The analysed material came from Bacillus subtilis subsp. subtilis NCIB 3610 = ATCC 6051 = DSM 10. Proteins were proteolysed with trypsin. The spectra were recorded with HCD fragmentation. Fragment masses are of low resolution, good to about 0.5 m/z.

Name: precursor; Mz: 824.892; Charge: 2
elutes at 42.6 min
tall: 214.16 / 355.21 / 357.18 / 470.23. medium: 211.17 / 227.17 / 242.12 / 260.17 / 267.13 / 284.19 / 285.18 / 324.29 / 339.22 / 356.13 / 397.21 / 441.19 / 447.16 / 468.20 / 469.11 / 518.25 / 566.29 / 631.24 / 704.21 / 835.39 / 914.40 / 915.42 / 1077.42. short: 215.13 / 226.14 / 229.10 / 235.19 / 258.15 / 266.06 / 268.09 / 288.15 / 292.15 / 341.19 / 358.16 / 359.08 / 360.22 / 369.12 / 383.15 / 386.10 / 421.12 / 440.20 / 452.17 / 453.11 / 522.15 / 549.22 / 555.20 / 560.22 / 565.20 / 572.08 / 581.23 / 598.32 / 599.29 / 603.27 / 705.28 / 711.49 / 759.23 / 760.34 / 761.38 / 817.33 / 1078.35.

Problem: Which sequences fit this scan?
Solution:
1. NVATGEYPIWAYQH | 99%

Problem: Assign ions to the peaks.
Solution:
- 284.19: y2
- 447.16: y3
- 518.25: y4
- 704.21: y5
- 817.33: y6
- 914.40: y7
- 1077.42: y8
- 214.16: b2
- 285.18: b3
- 386.10: b4
- 369.12: b4-NH3
- 555.20: b6-NH3
- 267.13: b3-H2O or y2-NH3
- 705.28: y5 13C
- 915.42: y7 13C
- 1078.35: y8 13C

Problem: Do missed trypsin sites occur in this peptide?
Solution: Missed cleavages: none.

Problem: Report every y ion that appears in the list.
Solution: y2, y3, y4, y5, y6, y7 and y8.